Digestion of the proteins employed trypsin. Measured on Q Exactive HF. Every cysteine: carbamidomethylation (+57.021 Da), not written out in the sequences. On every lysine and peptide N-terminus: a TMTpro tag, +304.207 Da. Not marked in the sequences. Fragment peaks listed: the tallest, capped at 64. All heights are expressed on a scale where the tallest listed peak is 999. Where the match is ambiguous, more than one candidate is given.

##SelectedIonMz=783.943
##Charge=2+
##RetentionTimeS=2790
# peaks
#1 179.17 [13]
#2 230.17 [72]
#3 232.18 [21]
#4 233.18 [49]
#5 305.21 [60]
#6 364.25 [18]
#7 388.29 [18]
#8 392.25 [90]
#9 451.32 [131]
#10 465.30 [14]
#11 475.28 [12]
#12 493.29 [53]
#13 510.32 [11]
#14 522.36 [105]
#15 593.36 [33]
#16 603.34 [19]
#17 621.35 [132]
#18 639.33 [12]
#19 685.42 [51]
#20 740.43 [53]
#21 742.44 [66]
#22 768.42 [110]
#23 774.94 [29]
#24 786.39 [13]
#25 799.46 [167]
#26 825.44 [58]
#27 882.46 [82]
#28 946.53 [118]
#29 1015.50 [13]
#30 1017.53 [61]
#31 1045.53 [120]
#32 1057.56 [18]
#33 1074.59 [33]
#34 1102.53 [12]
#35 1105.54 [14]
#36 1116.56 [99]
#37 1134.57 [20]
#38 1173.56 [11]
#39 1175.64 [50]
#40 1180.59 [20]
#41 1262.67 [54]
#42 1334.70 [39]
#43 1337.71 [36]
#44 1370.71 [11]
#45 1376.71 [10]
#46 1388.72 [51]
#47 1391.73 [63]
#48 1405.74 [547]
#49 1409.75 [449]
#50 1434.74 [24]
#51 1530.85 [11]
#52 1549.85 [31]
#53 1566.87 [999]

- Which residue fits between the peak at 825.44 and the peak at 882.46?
  The interval measures 57.02 and matches glycine (G), residue mass 57.02.

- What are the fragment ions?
  p: 1566.87
y5: 799.46
b3: 621.35
y1: 451.32
b7: 1045.53
y6: 946.53
b4: 768.42
y2: 522.36
b8: 1116.56
b1: 392.25
b6: 882.46
y4: 742.44
a7: 1017.53
intact tag: 305.21
b5: 825.44
b2: 493.29
a4: 740.43
y3: 685.42
y8: 1175.64
y7: 1074.59
a3: 593.36
p-H2O++: 774.94
b3-H2O: 603.34
y7-NH3: 1057.56
a1: 364.25
a2: 465.30
b2-H2O: 475.28

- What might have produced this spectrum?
  STQFGGYAK, probability 99%